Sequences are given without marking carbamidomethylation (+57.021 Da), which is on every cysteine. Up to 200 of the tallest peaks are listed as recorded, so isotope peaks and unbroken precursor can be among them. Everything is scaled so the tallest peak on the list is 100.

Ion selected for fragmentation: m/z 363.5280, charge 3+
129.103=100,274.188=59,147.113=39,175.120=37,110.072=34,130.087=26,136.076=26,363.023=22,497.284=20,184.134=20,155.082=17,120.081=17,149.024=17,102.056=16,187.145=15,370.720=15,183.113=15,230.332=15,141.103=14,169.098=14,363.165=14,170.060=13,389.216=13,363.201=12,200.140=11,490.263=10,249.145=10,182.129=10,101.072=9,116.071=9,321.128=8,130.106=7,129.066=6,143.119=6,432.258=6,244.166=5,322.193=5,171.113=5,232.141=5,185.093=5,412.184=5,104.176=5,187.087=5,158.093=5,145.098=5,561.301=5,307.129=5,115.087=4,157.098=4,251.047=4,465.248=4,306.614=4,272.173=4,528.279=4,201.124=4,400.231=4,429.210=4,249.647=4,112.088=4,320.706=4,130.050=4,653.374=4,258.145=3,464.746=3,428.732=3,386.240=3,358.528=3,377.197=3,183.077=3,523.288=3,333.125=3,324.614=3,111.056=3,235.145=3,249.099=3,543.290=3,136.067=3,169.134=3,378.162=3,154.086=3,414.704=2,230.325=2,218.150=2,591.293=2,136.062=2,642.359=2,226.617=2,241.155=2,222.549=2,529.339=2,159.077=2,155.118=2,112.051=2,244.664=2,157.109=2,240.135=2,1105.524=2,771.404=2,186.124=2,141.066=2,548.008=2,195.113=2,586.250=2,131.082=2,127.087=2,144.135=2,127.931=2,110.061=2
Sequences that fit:
  NGKEVATDVR [almost certain, 99%]
Monoisotopic mass: 1087.5622 Da; Intensity explained: 19%; Bonds covered: 6 of 9; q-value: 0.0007; Residues the ladder does not order: N1-E4
Interpreted peaks: 102.056 [immonium E] | 112.088 [immonium R-NH3] | 157.109 [y1-H2O] | 158.093 [y1-NH3] | 175.120 [y1] | 195.113 [y3 2+] | 272.173 [a3] | 274.188 [y2] | 389.216 [y3] | 412.184 [b4-NH3] | 429.210 [b4] | 490.263 [y4] | 528.279 [b5] | 543.290 [y5-H2O] | 561.301 [y5] | 642.359 [y6-H2O] | 771.404 [y7-H2O]

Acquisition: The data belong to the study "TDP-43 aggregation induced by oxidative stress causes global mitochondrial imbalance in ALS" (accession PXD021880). organism=Mus musculus. Proteolysis was carried out with trypsin. MS instrument: Q Exactive HF. Note that fragments of known charge are reported as if singly charged.